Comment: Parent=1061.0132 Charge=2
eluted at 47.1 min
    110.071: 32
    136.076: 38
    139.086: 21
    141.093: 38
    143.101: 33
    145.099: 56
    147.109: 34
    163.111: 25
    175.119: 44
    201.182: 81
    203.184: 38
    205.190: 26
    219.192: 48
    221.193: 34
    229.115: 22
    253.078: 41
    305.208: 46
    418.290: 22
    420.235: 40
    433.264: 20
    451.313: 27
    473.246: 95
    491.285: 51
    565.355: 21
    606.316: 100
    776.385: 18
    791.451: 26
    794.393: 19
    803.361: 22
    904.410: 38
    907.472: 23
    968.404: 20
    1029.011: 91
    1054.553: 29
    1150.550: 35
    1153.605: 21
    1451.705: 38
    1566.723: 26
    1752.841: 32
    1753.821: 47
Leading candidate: [iTRAQ8plex]-WDSTLFVTGSADQSM[Oxidation]R (prob. 90%)
Elemental formula: C84[13C]7H141N24[15N]O31S; Mass error: -1.5 ppm; Explained intensity: 42%; Cleavages seen: 7 of 15; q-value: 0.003; Order not shown by the fragments: S3-T4, T8-M15
Marked peaks: 606.32 b2, 473.25 y4-CH4SO, 1029.01 precursor-CH4SO^2, 491.29 b1, 175.12 y1, 904.41 y9-CH4SO, 1451.71 y14-CH4SO, 1054.55 b6, 1566.72 y15-CH4SO, 907.47 b5, 803.36 y8-CH4SO, 1153.61 b7, 968.40 y9, 794.39 b4, 776.39 b4-H2O

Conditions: Source organism: Penaeus vannamei. Recorded for this sample: material: hepatopancreas; treatment: white spot syndrome virus infection; time: 12 h post infection. Digestion of the proteins employed trypsin. Run on Q Exactive HF.